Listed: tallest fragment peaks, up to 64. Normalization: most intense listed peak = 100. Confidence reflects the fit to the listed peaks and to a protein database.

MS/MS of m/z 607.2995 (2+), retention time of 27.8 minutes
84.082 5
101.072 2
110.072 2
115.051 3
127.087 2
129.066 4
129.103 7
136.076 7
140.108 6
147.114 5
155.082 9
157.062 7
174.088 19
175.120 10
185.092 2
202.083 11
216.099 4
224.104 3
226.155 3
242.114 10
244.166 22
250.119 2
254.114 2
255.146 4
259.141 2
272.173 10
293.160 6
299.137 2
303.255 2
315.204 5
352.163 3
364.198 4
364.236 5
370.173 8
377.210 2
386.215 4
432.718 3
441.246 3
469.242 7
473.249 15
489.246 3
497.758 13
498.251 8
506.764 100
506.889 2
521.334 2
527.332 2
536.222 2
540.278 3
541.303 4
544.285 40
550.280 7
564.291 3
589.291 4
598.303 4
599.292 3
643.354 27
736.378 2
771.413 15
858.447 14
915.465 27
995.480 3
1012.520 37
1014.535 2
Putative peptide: NSPGSQVASNPR 99%
PTMs: none; Precursor mass error: -0.2 ppm; Matched intensity: 74%; Measured neutral mass: 1212.584 Da
Assignments:
84.082 5 n/a
101.072 2 immonium Q
110.072 2 n/a
115.051 3 n/a
127.087 2 int PG-CO
129.066 4 n/a
129.103 7 n/a
136.076 7 n/a
140.108 6 n/a
147.114 5 n/a
155.082 9 int PG
157.062 7 n/a
174.088 19 a2
175.120 10 y1
185.092 2 int SP
202.083 11 b2
216.099 4 int SQ
224.104 3 int SPG-H2O
226.155 3 n/a
242.114 10 int SPG
244.166 22 n/a
250.119 2 n/a
254.114 2 n/a
255.146 4 y2-NH3
259.141 2 n/a
272.173 10 y2
293.160 6 n/a
299.137 2 b3
303.255 2 n/a
315.204 5 n/a
352.163 3 n/a
364.198 4 n/a
364.236 5 n/a
370.173 8 int PGSQ
377.210 2 n/a
386.215 4 y3
432.718 3 n/a
441.246 3 n/a
469.242 7 int PGSQV
473.249 15 y4
489.246 3 n/a
497.758 13 y10-H2O++
498.251 8 y10-NH3++
506.764 100 y10++
506.889 2 n/a
521.334 2 n/a
527.332 2 n/a
536.222 2 n/a
540.278 3 int PGSQVA
541.303 4 n/a
544.285 40 y5
550.280 7 y11++
564.291 3 n/a
589.291 4 n/a
598.303 4 n/a
599.292 3 n/a
643.354 27 y6
736.378 2 n/a
771.413 15 y7
858.447 14 y8
915.465 27 y9
995.480 3 n/a
1012.520 37 y10
1014.535 2 n/a

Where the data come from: The specimen is from Homo sapiens. Sample conditions: strain: U2OS; material: cells (histone gel bands from total extract). Enzymatic digestion was performed using trypsin. Instrument used: Q Exactive HF. Fragmentation used: HCD.